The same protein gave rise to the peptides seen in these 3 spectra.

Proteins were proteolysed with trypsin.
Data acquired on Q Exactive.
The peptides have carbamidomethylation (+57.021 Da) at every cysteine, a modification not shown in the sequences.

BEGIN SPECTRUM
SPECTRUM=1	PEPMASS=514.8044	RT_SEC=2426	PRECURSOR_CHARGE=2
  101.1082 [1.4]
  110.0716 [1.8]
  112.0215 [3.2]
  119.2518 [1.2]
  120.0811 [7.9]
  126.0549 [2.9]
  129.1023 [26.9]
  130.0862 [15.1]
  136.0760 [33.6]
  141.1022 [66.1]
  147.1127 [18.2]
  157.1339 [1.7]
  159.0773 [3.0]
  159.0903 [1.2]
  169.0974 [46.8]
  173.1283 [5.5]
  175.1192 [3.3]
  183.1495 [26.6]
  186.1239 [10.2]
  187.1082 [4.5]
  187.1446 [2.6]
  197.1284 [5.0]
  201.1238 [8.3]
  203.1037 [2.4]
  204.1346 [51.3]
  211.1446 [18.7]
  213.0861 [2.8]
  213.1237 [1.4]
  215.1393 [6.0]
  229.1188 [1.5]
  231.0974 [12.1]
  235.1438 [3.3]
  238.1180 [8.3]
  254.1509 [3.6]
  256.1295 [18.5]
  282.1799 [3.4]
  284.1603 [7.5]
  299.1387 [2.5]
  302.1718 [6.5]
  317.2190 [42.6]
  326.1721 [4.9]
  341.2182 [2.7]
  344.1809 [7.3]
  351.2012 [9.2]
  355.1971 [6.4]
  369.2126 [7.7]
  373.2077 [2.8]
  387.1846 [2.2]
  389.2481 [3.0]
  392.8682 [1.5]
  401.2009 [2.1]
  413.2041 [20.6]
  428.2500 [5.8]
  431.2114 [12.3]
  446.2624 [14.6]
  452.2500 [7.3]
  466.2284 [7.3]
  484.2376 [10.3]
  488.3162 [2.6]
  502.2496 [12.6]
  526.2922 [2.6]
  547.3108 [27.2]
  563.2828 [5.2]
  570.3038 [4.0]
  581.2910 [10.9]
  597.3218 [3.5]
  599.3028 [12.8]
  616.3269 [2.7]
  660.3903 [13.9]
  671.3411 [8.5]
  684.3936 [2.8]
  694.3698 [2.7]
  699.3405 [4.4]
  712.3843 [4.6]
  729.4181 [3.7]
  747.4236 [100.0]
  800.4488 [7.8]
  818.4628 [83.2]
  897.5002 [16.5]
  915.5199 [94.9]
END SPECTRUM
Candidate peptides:
1) LPASLTEIGK [very strong, 99%]
Fragment ions: 101.1082 is imm(K), 129.1023 is y1-H2O, 130.0862 is y1-NH3, 141.1022 is internal-PA-CO, 147.1127 is y1, 159.0773 is internal-AS, 169.0974 is internal-PA, 173.1283 is internal-SL-CO, 183.1495 is a2, 186.1239 is y2-H2O, 187.1082 is y2-NH3, 187.1446 is internal-LT-CO, 197.1284 is internal-LT-H2O, 201.1238 is internal-SL, 203.1037 is internal-TE-CO, 204.1346 is y2, 211.1446 is b2, 213.0861 is internal-TE-H2O, 215.1393 is internal-LT, 231.0974 is internal-TE, 238.1180 is internal-PAS-H2O, 256.1295 is internal-PAS, 282.1799 is b3, 284.1603 is internal-SLT-H2O, 302.1718 is internal-SLT, 317.2190 is y3, 326.1721 is internal-LTE-H2O, 341.2182 is a4, 344.1809 is internal-LTE, 351.2012 is b4-H2O, 369.2126 is b4, 373.2077 is internal-ASLT, 401.2009 is internal-TEIG, 428.2500 is y4-H2O, 431.2114 is internal-SLTE, 446.2624 is y4, 547.3108 is y5, 599.3028 is internal-PASLTE, 660.3903 is y6, 684.3936 is a7, 694.3698 is b7-H2O, 712.3843 is b7, 729.4181 is y7-H2O, 747.4236 is y7, 800.4488 is y8-H2O, 818.4628 is y8, 897.5002 is y9-H2O, 915.5199 is y9

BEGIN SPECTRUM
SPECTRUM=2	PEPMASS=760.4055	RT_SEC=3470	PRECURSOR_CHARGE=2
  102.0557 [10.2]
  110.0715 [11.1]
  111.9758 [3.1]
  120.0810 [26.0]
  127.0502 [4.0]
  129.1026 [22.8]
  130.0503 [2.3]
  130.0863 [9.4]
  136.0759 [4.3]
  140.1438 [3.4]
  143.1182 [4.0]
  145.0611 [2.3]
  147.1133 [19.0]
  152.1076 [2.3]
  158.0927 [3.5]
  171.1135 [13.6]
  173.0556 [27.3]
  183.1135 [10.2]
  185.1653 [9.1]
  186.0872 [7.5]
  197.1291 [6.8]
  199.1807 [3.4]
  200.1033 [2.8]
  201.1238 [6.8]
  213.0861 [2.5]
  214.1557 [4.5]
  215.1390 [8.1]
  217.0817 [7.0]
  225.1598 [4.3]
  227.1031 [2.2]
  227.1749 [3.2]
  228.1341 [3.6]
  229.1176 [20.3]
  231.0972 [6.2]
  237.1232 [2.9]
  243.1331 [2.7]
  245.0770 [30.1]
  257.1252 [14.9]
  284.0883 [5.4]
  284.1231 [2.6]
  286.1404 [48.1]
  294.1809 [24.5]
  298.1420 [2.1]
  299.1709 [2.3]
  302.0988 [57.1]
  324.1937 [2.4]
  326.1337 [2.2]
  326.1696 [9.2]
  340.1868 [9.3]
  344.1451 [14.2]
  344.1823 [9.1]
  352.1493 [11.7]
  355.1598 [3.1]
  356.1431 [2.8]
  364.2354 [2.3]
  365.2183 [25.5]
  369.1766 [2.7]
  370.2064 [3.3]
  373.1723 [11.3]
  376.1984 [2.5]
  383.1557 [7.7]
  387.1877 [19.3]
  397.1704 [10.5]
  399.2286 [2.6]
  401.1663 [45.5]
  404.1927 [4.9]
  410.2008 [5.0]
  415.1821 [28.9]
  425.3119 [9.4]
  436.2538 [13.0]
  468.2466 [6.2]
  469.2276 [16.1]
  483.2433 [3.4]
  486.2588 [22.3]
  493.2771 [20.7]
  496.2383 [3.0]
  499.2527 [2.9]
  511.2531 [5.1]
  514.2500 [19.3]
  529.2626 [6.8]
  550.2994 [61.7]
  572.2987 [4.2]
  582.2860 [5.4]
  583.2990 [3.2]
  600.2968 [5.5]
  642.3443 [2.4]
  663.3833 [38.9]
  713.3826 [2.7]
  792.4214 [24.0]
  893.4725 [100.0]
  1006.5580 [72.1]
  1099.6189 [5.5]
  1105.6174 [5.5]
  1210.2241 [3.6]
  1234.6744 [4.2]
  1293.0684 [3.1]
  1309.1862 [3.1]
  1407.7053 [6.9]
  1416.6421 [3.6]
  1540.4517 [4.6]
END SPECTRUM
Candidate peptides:
1) IGDEVITEIGGAAFK [very strong, 99%]
Fragment ions: 102.0557 is imm(E), 120.0810 is imm(F), 129.1026 is y1-H2O, 130.0863 is y1-NH3, 143.1182 is a2, 145.0611 is internal-GD-CO, 147.1133 is y1, 171.1135 is b2, 173.0556 is internal-GD, 186.0872 is internal-GGA, 197.1291 is internal-IT-H2O, 200.1033 is internal-GAA, 201.1238 is internal-EV-CO, 213.0861 is internal-TE-H2O, 215.1390 is internal-IT, 217.0817 is internal-DE-CO, 228.1341 is internal-IGG, 229.1176 is internal-EV, 231.0972 is internal-TE, 243.1331 is internal-EI, 245.0770 is internal-DE, 257.1252 is internal-GGAA, 284.0883 is internal-GDE-H2O, 286.1404 is b3, 294.1809 is y2, 299.1709 is internal-IGGA, 302.0988 is internal-GDE, 326.1337 is internal-DEV-H2O, 326.1696 is internal-ITE-H2O, 344.1451 is internal-DEV, 344.1823 is internal-ITE, 365.2183 is y3, 387.1877 is a4, 397.1704 is b4-H2O, 401.1663 is internal-GDEV, 415.1821 is b4, 436.2538 is y4, 486.2588 is a5, 493.2771 is y5, 496.2383 is b5-H2O, 514.2500 is b5, 550.2994 is y6, 663.3833 is y7, 792.4214 is y8, 893.4725 is y9, 1006.5580 is y10, 1105.6174 is y11, 1234.6744 is y12

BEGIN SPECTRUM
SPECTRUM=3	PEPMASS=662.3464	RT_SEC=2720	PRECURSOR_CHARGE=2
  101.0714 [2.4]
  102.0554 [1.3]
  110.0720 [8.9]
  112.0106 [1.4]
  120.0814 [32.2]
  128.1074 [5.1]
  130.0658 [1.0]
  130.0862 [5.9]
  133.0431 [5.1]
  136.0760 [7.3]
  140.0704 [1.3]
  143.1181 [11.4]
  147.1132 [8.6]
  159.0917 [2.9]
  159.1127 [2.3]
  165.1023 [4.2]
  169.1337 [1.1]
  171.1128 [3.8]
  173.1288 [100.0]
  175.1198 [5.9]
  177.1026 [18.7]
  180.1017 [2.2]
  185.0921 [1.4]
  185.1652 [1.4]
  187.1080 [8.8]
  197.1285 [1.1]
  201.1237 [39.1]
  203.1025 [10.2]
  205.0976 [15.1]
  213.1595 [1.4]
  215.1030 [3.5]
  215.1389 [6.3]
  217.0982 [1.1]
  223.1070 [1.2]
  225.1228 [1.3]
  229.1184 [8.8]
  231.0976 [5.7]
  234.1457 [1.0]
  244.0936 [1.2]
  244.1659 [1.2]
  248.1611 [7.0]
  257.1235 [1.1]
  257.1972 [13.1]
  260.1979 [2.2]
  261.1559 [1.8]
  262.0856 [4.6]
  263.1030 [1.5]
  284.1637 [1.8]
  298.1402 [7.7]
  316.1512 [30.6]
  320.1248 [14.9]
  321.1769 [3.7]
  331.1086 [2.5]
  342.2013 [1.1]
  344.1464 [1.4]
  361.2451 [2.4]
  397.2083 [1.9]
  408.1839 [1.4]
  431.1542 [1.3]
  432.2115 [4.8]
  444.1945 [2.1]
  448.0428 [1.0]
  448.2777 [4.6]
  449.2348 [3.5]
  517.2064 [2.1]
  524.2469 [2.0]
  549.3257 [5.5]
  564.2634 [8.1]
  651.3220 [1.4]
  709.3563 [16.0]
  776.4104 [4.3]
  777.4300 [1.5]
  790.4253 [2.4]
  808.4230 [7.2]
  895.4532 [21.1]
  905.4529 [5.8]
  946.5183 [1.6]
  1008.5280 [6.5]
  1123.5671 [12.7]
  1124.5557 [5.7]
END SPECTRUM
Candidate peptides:
1) SIDLSVCTSLTK [very strong, 99%]
Fragment ions: 130.0862 is y1-NH3, 133.0431 is imm(C(cam)), 147.1132 is y1, 159.1127 is internal-SV-CO, 173.1288 is a2, 187.1080 is internal-SV, 197.1285 is internal-LT-H2O, 201.1237 is b2, 215.1389 is internal-LT, 229.1184 is internal-ID, 248.1611 is y2, 262.0856 is internal-CT, 298.1402 is b3-H2O, 316.1512 is b3, 342.2013 is internal-IDL, 361.2451 is y3, 448.2777 is y4, 549.3257 is y5, 709.3563 is y6, 808.4230 is y7, 895.4532 is y8, 1123.5671 is y10
Another precursor seems to contribute: GFDVELVDQSSK (2+, m/z 662.33): 205.0976 is b2, 234.1457 is y2, 320.1248 is b3, 321.1769 is y3, 449.2348 is y4, 564.2634 is y5, 905.4529 is y8

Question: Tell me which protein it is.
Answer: Surface antigen BspA (TPE_1291, S6A3Q6, Treponema pedis).

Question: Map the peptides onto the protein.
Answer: IGDEVITEIGGAAFK (95-109), SIDLSVCTSLTK (262-273), LPASLTEIGK (290-299).

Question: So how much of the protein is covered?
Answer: 10% of the protein: 37 of 366 residues.